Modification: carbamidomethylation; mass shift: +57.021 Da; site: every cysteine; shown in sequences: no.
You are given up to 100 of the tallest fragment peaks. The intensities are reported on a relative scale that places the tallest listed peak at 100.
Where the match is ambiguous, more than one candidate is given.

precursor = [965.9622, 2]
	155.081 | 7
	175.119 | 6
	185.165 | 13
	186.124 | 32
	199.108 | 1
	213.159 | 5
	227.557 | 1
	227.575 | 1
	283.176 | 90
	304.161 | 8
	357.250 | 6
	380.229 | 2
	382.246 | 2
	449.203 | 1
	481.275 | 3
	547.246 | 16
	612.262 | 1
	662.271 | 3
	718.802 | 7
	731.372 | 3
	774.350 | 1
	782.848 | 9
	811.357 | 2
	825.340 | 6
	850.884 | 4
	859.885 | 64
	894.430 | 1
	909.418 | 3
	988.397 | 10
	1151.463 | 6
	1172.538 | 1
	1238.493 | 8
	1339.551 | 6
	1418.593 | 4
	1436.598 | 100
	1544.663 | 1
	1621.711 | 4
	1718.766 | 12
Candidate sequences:
  LVPGKPTSYYYDNEER	high, 99%
Modified residues: none; Molecular formula: C87H127N21O29; Error: -0.5 ppm; Matched intensity: 96%; Bond coverage: 14 of 15; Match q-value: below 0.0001; Protein match: Penicillin acylase family protein (MXAN_2906, Q1D8A6); Organism: Myxococcus xanthus; Neutral mass: 1929.910 Da; Order not shown by the fragments: N13-E14
Peak assignments: 1436.598 [y11], 283.176 [PGK internal], 859.885 [y14++], 186.124 [GK internal], 547.246 [y4], 185.165 [a2], 1718.766 [y14], 988.397 [y7], 782.848 [y12++], 1238.493 [y9], 304.161 [y2], 718.802 [y11++], 155.081 [PG internal], 1339.551 [y10], 1151.463 [y8], 825.340 [y6], 175.119 [y1], 213.159 [b2], 1621.711 [y13], 850.884 [y14-H2O++], 1418.593 [y11-H2O], 909.418 [y15++], 662.271 [y5], 481.275 [PGKPT internal], 382.246 [VPGK internal], 811.357 [y13++], 380.229 [PGKP internal], 612.262 [PTSYY internal], 449.203 [PTSY internal], 199.108 [PT internal]

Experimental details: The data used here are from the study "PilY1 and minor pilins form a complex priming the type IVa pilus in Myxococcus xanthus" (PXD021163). Derived from Myxococcus xanthus DK 1622. Conditions of this sample: strain: DK1622 derivative. The proteins were cleaved with trypsin. Mass spectrometer: Q Exactive.